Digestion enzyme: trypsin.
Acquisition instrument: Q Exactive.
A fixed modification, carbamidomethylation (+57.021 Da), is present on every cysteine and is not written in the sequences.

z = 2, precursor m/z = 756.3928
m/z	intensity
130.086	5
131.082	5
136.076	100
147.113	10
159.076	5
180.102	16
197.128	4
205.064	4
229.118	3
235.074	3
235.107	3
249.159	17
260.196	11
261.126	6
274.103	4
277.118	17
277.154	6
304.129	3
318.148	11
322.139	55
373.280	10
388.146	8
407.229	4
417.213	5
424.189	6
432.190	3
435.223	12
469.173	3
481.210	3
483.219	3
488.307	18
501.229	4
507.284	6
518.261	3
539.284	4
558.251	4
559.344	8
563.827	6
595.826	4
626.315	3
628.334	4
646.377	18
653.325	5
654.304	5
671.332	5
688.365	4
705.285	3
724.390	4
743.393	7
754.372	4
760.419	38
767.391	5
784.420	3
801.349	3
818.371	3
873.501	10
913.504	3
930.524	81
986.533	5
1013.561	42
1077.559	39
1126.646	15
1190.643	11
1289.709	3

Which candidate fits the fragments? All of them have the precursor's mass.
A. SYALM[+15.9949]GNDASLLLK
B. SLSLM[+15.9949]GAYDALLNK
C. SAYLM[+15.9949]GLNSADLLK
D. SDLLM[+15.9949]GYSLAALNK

C, i.e. SAYLM[+15.9949]GLNSADLLK.

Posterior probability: 99%
Marked peaks: immonium Y 136.076, y9 930.524, b3 322.139, y10-CH4SO 1013.561, y10 1077.559, y7 760.419, y6 646.377, y4 488.307, int. YL-CO 249.159, y11-CH4SO 1126.646, b4 435.223, y11 1190.643, int. LM[+15.9949]G 318.148, y2 260.196, y8 873.501, y3 373.280, y1 147.113, int. NSAD 388.146, y5 559.344, y7-NH3 743.393, y10-CH4SO++ 507.284, int. YL 277.154, int. YLM[+15.9949] 424.189, int. LM[+15.9949] 261.126, y11-CH4SO++ 563.827, y1-NH3 130.086, b2 159.076, b4-H2O 417.213, a2 131.082, a4 407.229, y10++ 539.284, int. M[+15.9949]G 205.064, prec-CH4SO++ 724.390, int. SAD 274.103, y11++ 595.826, b7-CH4SO 688.365, int. M[+15.9949]GLN 432.190, y12-CH4SO 1289.709, int. DL 229.118, int. YLM[+15.9949]G 481.210, int. AY 235.107, y9-NH3 913.504, b3-H2O 304.129, b5-CH4SO 518.261